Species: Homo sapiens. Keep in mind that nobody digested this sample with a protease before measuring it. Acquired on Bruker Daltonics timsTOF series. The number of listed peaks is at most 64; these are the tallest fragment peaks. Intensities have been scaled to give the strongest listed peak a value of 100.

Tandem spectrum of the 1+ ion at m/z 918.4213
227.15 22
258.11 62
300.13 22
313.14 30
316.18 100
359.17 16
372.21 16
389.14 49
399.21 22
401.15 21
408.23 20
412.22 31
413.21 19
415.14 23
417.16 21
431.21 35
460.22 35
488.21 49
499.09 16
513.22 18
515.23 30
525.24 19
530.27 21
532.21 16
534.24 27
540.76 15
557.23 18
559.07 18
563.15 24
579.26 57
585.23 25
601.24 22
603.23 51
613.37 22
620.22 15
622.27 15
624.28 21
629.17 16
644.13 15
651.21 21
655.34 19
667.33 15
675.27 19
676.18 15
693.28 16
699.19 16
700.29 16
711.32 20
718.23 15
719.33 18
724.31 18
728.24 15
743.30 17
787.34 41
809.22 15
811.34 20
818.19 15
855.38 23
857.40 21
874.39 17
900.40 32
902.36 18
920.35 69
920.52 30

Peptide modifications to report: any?
No, none to report.

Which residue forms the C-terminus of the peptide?
The residue is leucine or isoleucine (L/I).

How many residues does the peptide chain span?
Peptide length = 9 residues.

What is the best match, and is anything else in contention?
1) AEGMVDPSL, 0.99

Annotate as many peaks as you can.
258.11 = b3, 316.18 = y3, 389.14 = b4, 413.21 = y4-H2O, 431.21 = y4, 488.21 = b5, 530.27 = y5, 585.23 = b6-H2O, 603.23 = b6, 700.29 = b7, 787.34 = b8, 900.40 = parent-H2O

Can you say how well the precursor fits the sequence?
From the calculated m/z, 918.4237, an error of -2.6 ppm follows.

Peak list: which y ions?
y3, y4 and y5.

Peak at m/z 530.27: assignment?
What appears at m/z 530.27 is y5, namely the last 5 residues (VDPSL), charge 1+.

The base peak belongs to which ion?
Ion y3 is the peak at m/z 316.18: the last 3 residues (PSL), charge 1+.